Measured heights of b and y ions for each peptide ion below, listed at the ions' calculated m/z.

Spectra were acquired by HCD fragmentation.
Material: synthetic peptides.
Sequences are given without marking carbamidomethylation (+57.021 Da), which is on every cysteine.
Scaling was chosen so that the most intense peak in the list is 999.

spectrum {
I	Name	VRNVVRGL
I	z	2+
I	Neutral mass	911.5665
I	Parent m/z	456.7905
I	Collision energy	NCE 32
> 132.102:749 y1
> 189.123:220 y2
> 256.177:140 b2
> 345.224:60 y3
> 362.732:480 b6²⁺
> 370.220:100 b3
> 391.243:70 b7²⁺
> 407.256:110 y7²⁺
> 444.293:190 y4
> 469.288:370 b4
> 543.361:210 y5
> 568.357:410 b5
> 657.404:999 y6
}

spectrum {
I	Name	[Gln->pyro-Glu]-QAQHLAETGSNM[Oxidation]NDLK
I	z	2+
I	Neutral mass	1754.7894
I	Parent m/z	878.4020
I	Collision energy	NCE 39
> 147.113:170 y1
> 183.076:30 b2
> 260.197:190 y2
> 311.135:90 b3
> 375.224:60 y3
> 448.194:999 b4
> 489.267:70 y4
> 561.278:400 b5
> 632.315:260 b6
> 636.302:20 y5
> 761.358:150 b7
> 862.405:40 b8
> 894.399:20 y8
> 919.427:30 b9
> 995.446:20 y9
> 1006.459:30 b10
> 1120.502:40 b11
> 1124.489:10 y10
> 1195.526:20 y11
}

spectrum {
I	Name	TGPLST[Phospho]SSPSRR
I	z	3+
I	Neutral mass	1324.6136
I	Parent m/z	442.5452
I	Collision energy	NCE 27
> 159.076:416 b2
> 175.119:111 y1
> 256.129:111 b3
> 258.156:83 y4²⁺
> 301.672:55 y5²⁺
> 345.188:305 y6²⁺
> 479.211:333 y8²⁺
> 535.753:444 y9²⁺
> 584.280:999 y10²⁺
> 612.790:500 y11²⁺
> 689.369:55 y6
}